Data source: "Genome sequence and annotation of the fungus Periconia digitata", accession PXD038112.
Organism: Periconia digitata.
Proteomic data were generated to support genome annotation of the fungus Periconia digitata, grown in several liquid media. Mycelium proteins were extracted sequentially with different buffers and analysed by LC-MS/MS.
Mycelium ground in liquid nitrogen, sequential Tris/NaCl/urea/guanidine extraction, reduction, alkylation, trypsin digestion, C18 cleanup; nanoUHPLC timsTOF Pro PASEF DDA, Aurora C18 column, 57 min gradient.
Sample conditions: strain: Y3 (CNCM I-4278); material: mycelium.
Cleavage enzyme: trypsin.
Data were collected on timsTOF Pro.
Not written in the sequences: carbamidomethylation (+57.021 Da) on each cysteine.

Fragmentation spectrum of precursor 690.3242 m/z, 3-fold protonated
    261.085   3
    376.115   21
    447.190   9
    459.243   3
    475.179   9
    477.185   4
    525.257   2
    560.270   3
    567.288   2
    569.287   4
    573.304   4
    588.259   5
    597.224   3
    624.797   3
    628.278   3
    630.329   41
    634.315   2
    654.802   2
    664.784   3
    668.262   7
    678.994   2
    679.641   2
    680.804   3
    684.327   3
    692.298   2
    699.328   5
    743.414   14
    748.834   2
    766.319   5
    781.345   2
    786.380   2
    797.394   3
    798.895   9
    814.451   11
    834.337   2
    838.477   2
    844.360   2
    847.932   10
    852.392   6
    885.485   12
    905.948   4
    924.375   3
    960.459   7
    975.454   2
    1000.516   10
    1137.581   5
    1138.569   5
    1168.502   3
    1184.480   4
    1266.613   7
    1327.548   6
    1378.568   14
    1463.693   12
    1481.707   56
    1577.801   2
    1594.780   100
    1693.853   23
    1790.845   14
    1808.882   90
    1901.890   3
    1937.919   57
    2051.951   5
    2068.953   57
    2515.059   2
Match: MEDVISQEHDAALGNGGLGR (confidence 0.99)
Formula: C84H137N27O32S; Precursor mass error: -6.6 ppm; Explained intensity: 81%; Bonds covered: 13 of 19; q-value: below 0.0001; Source protein: Alpha-1,4 glucan phosphorylase (PDIGIT_LOCUS213, A0A9W4XCY4); Taxon: Periconia digitata; Order taken from the database: S6-Q7, N15-R20
Identified fragments: 573.304 [y6], 630.329 [y7], 743.414 [y8], 814.451 [y9], 885.485 [y10], 1000.516 [y11], 1137.581 [y12], 569.287 [y12^2], 1266.613 [y13], 1481.707 [y15], 1594.780 [y16], 1693.853 [y17], 1808.882 [y18], 1937.919 [y19], 261.085 [b2], 376.115 [b3], 475.179 [b4], 588.259 [b5], 1184.480 [b10], 748.834 [b14^2], 624.797 [y13-H2O^2], 1463.693 [y15-H2O], 1790.845 [y18-H2O], 960.459 [y19-H2O^2], 447.190 [a4], 560.270 [a5], 684.327 [precursor-H2O^3], 2068.953 [precursor]